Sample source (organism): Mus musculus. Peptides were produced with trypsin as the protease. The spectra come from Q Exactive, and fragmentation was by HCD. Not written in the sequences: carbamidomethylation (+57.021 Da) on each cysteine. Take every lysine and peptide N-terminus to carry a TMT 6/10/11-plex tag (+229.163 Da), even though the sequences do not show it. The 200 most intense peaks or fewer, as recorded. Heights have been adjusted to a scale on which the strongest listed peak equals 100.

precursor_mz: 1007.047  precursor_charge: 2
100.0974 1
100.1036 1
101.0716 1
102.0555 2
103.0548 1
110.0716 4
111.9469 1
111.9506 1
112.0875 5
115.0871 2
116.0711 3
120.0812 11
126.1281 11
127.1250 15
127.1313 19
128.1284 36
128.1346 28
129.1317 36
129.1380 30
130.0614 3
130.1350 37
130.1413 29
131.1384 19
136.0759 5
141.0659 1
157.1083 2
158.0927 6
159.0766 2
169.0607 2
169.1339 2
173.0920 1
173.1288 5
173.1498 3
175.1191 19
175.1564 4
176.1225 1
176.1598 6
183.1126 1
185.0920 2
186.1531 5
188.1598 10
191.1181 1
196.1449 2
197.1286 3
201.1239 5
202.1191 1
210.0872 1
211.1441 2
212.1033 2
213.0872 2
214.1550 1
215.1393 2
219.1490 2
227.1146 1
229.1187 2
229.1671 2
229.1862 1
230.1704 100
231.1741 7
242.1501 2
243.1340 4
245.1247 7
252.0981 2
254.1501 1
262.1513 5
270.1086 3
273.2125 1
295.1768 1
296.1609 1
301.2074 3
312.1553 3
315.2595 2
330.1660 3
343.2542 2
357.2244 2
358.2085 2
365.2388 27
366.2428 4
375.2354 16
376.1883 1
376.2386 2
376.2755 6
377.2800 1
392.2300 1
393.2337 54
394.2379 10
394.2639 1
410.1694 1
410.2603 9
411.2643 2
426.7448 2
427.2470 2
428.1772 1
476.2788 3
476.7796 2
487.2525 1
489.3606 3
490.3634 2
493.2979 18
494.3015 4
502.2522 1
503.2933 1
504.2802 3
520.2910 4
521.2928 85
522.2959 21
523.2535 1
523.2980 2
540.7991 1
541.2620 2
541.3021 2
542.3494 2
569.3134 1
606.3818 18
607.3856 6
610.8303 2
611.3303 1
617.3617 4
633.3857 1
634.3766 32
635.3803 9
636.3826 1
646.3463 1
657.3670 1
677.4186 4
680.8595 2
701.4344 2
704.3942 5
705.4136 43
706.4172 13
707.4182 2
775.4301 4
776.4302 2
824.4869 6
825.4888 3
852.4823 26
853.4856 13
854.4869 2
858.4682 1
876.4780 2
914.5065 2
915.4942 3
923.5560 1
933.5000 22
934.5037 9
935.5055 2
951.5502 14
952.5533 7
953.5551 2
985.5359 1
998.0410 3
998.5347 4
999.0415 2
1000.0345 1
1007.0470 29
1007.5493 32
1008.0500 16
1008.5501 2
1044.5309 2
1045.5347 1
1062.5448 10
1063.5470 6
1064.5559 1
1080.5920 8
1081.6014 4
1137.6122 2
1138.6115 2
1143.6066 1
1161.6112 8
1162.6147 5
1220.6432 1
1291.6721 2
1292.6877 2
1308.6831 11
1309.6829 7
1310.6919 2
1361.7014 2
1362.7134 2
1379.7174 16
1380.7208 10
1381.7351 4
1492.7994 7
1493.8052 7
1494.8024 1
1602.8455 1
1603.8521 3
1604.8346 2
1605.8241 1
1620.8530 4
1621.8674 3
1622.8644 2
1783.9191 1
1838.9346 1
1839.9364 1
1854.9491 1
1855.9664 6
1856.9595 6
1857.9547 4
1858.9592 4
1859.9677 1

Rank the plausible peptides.
  YQIAFVEGTASLEISR | 0.99

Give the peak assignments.
tag ion 230.1704 | b2 521.2928 | b1 393.2337 | b4 705.4136 | reporter ion 130.1350 | reporter ion 129.1317 | reporter ion 128.1284 | b3 634.3766 | prec(2+) isotope 1007.5493 | reporter ion 129.1380 | reporter ion 130.1413 | prec(2+) 1007.0470 | reporter ion 128.1346 | a1 365.2388 | b5 852.4823 | y9 933.5000 | b2 isotope 522.2959 | reporter ion 131.1384 | reporter ion 127.1313 | y1 175.1191 | a2 493.2979 | a3 606.3818 | prec(2+) 2nd isotope 1008.0500 | y13 1379.7174 | y3 375.2354 | reporter ion 127.1250 | b6 951.5502 | b5 isotope 853.4856 | b4 isotope 706.4172 | imm(F) 120.0812 | y12 1308.6831 | reporter ion 126.1281 | y10 1062.5448 | y13 isotope 1380.7208 | b1 isotope 394.2379 | y9 isotope 934.5037 | b3 isotope 635.3803 | b7 1080.5920 | y11 1161.6112 | y2-NH3 245.1247 | y12 isotope 1309.6829 | b6 isotope 952.5533 | y14 isotope 1493.8052 | y14 1492.7994 | tag ion isotope 231.1741 | y1-NH3 158.0927 | a5 824.4869 | a3 isotope 607.3856 | y10 isotope 1063.5470 | imm(Y) 136.0759 | y11 isotope 1162.6147 | y2 262.1513 | int SL 201.1239 | int SL-CO 173.1288 | imm(R-NH3) 112.0875 | y6 704.3942 | a2 isotope 494.3015 | a1 isotope 366.2428 | prec-NH3(2+) 998.5347 | y13 2nd isotope 1381.7351 | int LE 243.1340 | b7 isotope 1081.6014 | y7 775.4301 | y15 1620.8530 | a4 677.4186 | y5 617.3617 | y15 isotope 1621.8674 | int SLE-H2O 312.1553 | int SLE 330.1660 | a5 isotope 825.4888 | y4 504.2802 | prec-H2O(2+) 998.0410 | y9-H2O 915.4942 | int VE 229.1187 | y8 876.4780 | y12 2nd isotope 1310.6919 | y3-H2O 357.2244 | prec-NH3(2+) isotope 999.0415 | b5 2nd isotope 854.4869 | prec(2+) 3rd isotope 1008.5501 | int LE-CO 215.1393 | y3 isotope 376.2386 | b8 1137.6122 | y10-H2O 1044.5309 | y3-NH3 358.2085 | b6 2nd isotope 953.5551 | y7 isotope 776.4302 | y9 2nd isotope 935.5055 | int GT 159.0766 | imm(E) 102.0555 | y13-H2O isotope 1362.7134 | y15 2nd isotope 1622.8644 | y1-H2O 157.1083 | y13-H2O 1361.7014 | b8 isotope 1138.6115 | b2 2nd isotope 523.2980 | int QI 242.1501 | b4 2nd isotope 707.4182 | b3 2nd isotope 636.3826 | imm(Q) 101.0716 | y15-H2O 1602.8455 | int SL-H2O 183.1126 | y8-H2O 858.4682 | int GT-H2O 141.0659 | a6 923.5560 | y1 isotope 176.1225 | y10 2nd isotope 1064.5559 | int TA 173.0920 | int QI-CO 214.1550 | int FVE 376.1883 | y10-H2O isotope 1045.5347 | y14 2nd isotope 1494.8024 | y11-H2O 1143.6066 | b9-H2O 1220.6432 | y4-NH3 487.2525

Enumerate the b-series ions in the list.
b1, b2, b3, b4, b5, b6, b7 and b8.

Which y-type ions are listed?
y1, y2, y3, y4, y5, y6, y7, y8, y9, y10, y11, y12, y13, y14 and y15.

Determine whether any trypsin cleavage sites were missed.
Zero missed sites.